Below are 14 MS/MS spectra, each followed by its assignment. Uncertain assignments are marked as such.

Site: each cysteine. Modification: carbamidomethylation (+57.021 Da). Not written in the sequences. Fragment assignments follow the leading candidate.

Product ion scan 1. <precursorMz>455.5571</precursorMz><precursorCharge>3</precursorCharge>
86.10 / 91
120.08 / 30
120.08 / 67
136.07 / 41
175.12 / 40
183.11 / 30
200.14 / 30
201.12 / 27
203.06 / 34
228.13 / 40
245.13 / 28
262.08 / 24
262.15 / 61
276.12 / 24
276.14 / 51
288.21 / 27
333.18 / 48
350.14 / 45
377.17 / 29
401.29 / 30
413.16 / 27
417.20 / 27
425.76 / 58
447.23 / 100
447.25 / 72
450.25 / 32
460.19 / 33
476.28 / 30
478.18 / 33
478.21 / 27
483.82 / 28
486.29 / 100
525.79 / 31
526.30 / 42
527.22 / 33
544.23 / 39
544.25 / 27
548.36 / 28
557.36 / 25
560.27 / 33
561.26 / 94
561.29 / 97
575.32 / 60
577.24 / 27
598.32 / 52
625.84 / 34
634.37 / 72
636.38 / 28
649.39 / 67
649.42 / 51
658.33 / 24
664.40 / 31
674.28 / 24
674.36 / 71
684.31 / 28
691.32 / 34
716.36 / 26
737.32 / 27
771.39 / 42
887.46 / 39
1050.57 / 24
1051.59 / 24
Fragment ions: y1 +R at 175.12 | y2 +S at 262.15 | y3 +A at 333.18 | y4 +N at 447.23 | y5 +N at 561.26 | y6 +L at 674.36 | y8 +VN at 887.46 | b2 +SD at 203.06 | b3 +F at 350.14 | y2-NH3 at 245.13 | y5-NH3 at 544.25 | y7-NH3 at 771.39 | b4-H2O at 460.19 | b6-NH3 at 674.28 | Imm-L/I at 86.10
Proposed sequence: SDFQVNLNNASR (very high, 99%)
Share of listed intensity explained: 30%; Bonds covered: 9 of 11; Source protein: Catenin delta-1 (CTNND1, O60716); Organism: Homo sapiens; Measured neutral mass: 1363.649 Da

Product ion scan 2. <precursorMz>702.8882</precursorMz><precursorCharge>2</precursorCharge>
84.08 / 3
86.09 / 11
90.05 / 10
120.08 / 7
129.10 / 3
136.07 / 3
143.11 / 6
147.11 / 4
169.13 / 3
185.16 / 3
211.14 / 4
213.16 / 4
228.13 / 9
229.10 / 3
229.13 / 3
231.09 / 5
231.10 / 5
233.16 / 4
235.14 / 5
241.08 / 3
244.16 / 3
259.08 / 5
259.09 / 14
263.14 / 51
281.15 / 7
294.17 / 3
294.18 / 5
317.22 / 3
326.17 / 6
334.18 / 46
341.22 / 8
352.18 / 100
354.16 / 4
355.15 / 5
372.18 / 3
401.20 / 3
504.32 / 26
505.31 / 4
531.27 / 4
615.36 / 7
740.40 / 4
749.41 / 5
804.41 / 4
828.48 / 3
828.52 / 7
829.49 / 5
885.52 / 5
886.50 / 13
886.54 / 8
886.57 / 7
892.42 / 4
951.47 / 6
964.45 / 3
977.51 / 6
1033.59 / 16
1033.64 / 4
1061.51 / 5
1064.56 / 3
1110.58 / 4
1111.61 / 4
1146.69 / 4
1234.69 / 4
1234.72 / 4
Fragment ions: y2 +PK at 244.16 | y3 +P at 341.22 | y9 at 1111.61 | b2 +RH at 294.17 | b8 at 1064.56
Proposed sequence: RHVDLKWEPPK (low, 45%); EEIFGPVQPLFK as its M+1 isotope (very low, 15%)
Measured neutral mass: 1403.762 Da

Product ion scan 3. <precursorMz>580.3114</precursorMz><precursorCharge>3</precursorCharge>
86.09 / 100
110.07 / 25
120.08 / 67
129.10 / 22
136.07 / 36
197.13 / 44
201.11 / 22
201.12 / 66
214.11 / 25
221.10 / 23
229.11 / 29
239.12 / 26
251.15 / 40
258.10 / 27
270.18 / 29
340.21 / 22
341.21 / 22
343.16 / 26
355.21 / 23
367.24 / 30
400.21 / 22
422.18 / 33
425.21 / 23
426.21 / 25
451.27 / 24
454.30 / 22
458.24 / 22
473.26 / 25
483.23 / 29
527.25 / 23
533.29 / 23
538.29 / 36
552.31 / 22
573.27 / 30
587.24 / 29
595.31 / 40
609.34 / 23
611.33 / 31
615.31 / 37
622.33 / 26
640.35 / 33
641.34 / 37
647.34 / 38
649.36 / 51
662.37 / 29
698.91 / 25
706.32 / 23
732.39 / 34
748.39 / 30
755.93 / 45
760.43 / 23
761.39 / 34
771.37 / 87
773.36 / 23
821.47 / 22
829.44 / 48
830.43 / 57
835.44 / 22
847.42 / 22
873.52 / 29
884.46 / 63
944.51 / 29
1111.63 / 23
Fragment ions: y7 at 647.34 | y8 +I at 760.43 | y9 +L at 873.52 | y11 +TH at 1111.63 | y13 2+ +SV at 649.36 | y14 2+ +V at 698.91 | y15 2+ +N at 755.93 | b3 +DLN at 343.16 | y13-H2O 2+ at 640.35 | b4-NH3 at 425.21 | b10-NH3 2+ at 538.29 | a2 at 201.12 | int VTHL at 451.27
Proposed sequence: DLNVSVTHLIAGEVGSK (high, 90%)
Share of listed intensity explained: 21%; Bonds covered: 7 of 16; Source protein: DNA topoisomerase 2-binding protein 1 (TOPBP1, Q92547); Organism: Homo sapiens; Measured neutral mass: 1737.912 Da

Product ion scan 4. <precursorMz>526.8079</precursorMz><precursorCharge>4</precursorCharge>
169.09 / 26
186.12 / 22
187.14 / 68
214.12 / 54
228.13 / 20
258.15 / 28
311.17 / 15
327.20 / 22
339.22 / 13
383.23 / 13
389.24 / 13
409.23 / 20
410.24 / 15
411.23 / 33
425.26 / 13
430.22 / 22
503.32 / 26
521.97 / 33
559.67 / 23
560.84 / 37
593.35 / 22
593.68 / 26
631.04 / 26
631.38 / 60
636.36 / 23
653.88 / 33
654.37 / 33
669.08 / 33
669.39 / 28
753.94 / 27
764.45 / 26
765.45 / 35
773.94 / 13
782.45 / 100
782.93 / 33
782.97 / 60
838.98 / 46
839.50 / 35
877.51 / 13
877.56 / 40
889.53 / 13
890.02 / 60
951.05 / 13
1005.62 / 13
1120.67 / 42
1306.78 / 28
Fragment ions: y3 +FSR at 409.23 | y5 +NL at 636.36 | y6 +K at 764.45 | y7 +I at 877.51 | y8 +K at 1005.62 | y8 2+ at 503.32 | y9 +D at 1120.67 | y9 2+ at 560.84 | y10 2+ +W at 653.88 | y12 2+ +SI at 753.94 | y13 2+ +G at 782.45 | y13 3+ at 521.97 | y14 2+ +L at 838.98 | y15 3+ +T at 593.35 | y16 3+ +L at 631.04 | b2 +VN at 214.12 | b3 +L at 327.20 | y13-NH3 2+ at 773.94 | b4-H2O at 410.24 | b4-NH3 at 411.23 | b15-H2O 2+ at 839.50 | a2 at 186.12 | int LGS at 258.15 | y15 3+ 13C at 593.68 | y16 3+ 13C at 631.38
Proposed sequence: VNLTLGSIWDKIKNLFSR (high, 90%)
Share of listed intensity explained: 57%; Bonds covered: 12 of 17; Source protein: Isoform 2 of Neutral alpha-glucosidase AB (GANAB, Q14697-2); Organism: Homo sapiens; Measured neutral mass: 2103.202 Da

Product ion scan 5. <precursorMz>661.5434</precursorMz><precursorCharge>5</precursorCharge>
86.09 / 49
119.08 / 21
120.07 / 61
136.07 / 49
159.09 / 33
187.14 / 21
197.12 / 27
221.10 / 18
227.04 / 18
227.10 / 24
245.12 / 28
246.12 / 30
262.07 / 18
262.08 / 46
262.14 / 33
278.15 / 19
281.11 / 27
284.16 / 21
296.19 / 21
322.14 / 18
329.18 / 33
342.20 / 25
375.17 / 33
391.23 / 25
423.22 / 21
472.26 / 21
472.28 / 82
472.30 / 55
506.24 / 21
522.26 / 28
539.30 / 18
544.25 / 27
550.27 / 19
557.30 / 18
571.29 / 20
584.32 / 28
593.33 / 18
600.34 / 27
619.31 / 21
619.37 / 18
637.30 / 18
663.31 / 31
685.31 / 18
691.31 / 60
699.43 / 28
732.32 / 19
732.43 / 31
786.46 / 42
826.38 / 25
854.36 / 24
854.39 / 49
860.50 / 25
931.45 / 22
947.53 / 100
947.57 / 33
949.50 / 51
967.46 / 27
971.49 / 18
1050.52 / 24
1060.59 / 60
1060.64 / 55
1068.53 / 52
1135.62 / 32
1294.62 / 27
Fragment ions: y4 at 472.28 | y5 +Q at 600.34 | y7 +SV at 786.46 | y8 +Y at 949.50 | b5 at 544.25 | b6 +F at 691.31 | b7 +Y at 854.39 | b8 +L at 967.46 | b9 +T at 1068.53 | b11 +PE at 1294.62 | b9-H2O at 1050.52 | b18-NH3 2+ at 971.49 | int PEPVVA at 593.33
Proposed sequence: GRNDTFYLTPEPVVAPNSPIWYSVQPISR (high, 90%)
Share of listed intensity explained: 25%; Bonds covered: 10 of 28; Source protein: Transcriptional regulator QRICH1 (QRICH1, Q2TAL8); Organism: Homo sapiens; Measured neutral mass: 3302.681 Da

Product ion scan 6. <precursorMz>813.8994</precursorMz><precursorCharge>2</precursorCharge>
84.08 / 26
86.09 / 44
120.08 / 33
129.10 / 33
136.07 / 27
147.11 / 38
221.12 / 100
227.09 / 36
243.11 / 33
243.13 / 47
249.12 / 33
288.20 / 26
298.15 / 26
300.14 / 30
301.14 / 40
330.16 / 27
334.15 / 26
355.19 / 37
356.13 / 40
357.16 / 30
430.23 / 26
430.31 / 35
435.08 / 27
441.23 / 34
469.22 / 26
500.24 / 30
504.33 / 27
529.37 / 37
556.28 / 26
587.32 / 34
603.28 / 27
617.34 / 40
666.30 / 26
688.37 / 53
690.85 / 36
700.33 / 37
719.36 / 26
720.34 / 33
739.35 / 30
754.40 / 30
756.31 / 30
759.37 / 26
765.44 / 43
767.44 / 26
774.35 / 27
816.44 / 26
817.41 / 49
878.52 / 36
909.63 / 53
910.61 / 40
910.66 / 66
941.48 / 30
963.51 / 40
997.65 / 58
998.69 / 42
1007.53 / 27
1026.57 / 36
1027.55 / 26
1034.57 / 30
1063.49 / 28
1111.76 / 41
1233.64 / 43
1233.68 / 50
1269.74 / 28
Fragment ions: no ion series assigned
Proposed sequence: not identified
Measured neutral mass: 1625.784 Da

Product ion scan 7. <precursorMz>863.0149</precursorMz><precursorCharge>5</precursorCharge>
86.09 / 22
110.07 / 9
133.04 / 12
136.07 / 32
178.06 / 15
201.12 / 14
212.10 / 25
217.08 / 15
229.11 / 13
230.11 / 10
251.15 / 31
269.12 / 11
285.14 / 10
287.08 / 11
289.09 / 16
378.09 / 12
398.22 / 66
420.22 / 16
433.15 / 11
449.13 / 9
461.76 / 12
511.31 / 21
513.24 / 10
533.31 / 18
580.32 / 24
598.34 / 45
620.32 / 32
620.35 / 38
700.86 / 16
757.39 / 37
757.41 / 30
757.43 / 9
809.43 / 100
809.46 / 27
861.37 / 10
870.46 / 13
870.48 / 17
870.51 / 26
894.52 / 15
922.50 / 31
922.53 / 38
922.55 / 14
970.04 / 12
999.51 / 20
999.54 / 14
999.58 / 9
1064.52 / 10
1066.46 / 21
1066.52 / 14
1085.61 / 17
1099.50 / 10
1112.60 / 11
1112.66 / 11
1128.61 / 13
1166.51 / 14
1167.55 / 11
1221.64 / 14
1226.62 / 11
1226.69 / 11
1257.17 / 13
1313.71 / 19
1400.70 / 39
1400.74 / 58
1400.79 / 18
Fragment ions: no ion series assigned
Proposed sequence: none found
Measured neutral mass: 4310.038 Da

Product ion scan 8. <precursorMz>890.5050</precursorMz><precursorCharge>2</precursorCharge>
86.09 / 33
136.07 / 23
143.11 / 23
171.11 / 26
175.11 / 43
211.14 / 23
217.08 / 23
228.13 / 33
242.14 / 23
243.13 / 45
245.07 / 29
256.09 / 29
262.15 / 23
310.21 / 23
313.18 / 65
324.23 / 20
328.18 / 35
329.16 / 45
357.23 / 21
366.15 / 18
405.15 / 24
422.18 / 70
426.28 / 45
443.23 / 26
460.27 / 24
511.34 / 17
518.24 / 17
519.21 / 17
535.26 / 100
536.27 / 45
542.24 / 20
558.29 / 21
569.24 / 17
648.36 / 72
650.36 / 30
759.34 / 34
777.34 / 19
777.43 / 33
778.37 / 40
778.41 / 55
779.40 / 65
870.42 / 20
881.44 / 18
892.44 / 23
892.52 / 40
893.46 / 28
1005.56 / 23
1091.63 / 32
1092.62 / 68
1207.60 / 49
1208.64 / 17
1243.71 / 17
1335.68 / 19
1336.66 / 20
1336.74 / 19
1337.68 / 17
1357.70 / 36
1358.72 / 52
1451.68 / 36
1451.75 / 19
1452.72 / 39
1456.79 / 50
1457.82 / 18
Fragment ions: no ion series assigned
Proposed sequence: unidentified
Measured neutral mass: 1778.995 Da

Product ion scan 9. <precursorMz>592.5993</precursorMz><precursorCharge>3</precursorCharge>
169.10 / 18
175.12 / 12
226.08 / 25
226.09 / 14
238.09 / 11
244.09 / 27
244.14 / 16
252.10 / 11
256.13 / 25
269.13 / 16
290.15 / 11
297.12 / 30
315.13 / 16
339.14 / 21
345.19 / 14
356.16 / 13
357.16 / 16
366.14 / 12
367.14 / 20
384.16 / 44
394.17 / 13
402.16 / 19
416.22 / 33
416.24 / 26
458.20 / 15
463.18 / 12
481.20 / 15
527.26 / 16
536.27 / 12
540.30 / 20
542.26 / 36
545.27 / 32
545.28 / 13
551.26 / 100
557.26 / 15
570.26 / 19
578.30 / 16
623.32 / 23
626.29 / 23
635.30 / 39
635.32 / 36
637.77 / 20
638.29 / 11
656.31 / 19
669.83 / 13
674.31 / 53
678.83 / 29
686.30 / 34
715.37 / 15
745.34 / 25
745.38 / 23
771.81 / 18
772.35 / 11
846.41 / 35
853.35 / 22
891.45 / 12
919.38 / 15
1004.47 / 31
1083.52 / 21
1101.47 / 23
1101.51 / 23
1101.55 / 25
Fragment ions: no ion series assigned
Proposed sequence: not identified
Measured neutral mass: 1774.776 Da

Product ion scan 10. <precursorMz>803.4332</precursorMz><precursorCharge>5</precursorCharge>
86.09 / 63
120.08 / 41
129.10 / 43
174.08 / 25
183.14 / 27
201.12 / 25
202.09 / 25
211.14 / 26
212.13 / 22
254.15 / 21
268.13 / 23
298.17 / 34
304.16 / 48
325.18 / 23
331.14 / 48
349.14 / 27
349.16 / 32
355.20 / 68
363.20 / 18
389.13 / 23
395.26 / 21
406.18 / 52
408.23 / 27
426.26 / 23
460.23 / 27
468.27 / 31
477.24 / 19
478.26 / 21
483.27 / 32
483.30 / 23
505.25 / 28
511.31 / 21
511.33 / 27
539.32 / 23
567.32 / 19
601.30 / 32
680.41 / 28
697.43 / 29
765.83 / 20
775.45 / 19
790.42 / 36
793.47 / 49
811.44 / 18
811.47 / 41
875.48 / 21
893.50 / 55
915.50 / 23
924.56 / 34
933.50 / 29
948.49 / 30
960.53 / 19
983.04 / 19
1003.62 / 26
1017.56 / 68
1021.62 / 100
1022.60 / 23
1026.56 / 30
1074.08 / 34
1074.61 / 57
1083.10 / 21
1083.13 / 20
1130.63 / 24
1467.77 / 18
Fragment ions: no ion series assigned
Proposed sequence: unknown
Measured neutral mass: 4012.130 Da

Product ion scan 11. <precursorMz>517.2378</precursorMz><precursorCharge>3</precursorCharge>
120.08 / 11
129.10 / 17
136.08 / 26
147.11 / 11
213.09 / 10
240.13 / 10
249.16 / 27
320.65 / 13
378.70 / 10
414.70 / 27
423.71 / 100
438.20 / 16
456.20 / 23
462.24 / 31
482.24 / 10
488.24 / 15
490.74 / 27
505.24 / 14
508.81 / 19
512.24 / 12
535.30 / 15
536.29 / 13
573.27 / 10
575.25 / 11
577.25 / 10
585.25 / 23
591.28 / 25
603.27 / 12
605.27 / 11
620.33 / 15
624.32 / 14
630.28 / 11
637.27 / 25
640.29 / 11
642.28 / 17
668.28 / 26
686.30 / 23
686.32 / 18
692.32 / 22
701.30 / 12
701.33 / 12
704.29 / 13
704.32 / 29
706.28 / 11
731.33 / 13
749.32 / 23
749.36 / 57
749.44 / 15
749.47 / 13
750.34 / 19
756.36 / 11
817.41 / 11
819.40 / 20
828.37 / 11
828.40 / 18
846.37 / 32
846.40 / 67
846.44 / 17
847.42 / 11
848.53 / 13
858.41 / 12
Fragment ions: y1 +K at 147.11 | y3 +WE at 462.24 | y4 +E at 591.28 | y5 +T at 692.32 | y6 +G at 749.36 | y7 +P at 846.40 | y7 2+ at 423.71 | b5 at 603.27 | b6 +T at 704.32 | y1-H2O at 129.10 | y4-H2O at 573.27 | y6-H2O at 731.33 | y7-H2O at 828.40 | y7-H2O 2+ at 414.70 | b4-H2O at 456.20 | b5-H2O at 585.25 | b6-H2O at 686.30 | int KEET at 488.24
Proposed sequence: ESKEETPGTEWEK (very high, 98%)
Share of listed intensity explained: 44%; Bonds covered: 7 of 12; Source protein: Clathrin light chain B (CLTB, P09497); Organism: Homo sapiens; Measured neutral mass: 1548.692 Da

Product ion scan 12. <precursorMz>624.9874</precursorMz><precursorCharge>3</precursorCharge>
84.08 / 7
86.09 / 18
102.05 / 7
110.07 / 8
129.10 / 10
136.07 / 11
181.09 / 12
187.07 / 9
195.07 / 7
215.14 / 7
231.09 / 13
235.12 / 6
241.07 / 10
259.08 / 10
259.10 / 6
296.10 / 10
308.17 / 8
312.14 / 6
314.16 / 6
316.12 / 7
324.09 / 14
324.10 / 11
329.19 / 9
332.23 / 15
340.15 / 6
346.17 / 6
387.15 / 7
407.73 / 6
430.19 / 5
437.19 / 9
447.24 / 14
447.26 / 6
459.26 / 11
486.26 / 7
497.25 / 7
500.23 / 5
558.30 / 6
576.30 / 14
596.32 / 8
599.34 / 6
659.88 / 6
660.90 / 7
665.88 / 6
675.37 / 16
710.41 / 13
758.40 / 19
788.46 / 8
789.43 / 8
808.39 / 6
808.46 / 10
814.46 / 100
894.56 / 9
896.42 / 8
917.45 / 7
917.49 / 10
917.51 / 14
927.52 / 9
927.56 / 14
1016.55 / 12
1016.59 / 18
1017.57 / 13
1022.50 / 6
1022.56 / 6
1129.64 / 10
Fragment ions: no ion series assigned
Proposed sequence: no reliable match
Measured neutral mass: 1871.940 Da

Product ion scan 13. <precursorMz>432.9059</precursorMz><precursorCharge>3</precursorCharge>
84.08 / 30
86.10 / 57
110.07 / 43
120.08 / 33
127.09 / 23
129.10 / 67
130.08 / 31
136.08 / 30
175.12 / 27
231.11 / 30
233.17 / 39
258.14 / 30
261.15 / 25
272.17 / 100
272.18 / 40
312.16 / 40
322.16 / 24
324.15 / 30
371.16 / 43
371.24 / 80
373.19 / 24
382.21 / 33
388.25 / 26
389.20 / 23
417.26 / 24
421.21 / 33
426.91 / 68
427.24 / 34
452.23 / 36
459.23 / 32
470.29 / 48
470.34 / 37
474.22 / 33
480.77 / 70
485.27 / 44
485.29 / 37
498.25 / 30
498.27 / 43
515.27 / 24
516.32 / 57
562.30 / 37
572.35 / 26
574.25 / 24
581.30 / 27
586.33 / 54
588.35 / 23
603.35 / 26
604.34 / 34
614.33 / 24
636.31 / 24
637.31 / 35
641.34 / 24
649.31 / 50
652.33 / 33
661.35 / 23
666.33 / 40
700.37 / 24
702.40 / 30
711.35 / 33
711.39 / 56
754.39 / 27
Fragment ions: no ion series assigned
Proposed sequence: no reliable match
Measured neutral mass: 1295.696 Da

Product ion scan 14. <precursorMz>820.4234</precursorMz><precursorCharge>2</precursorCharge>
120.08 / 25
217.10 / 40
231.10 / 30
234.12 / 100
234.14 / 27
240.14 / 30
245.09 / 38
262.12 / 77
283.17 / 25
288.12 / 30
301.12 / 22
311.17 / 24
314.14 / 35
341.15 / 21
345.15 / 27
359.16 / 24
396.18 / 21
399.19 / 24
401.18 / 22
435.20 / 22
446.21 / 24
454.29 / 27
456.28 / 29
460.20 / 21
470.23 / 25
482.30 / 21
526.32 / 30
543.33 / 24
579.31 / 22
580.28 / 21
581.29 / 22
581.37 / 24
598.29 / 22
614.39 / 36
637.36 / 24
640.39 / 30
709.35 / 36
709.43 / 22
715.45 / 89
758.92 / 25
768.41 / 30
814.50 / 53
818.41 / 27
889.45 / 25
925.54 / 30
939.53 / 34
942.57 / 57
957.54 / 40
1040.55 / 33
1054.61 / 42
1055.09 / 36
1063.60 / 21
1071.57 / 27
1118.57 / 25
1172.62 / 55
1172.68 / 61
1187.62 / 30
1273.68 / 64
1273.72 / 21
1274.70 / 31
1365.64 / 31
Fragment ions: no ion series assigned
Proposed sequence: not identified
Measured neutral mass: 1638.832 Da

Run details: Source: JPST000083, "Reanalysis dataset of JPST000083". The sample was sourced from Homo sapiens. Deep proteome profiling of a human induced pluripotent stem cell line by single-shot LC-MS/MS on a two-meter monolithic silica C18 capillary column without prefractionation. there are no experimental groups. The protein sample was treated with trypsin for digestion. The instrument used was TripleTOF 5600.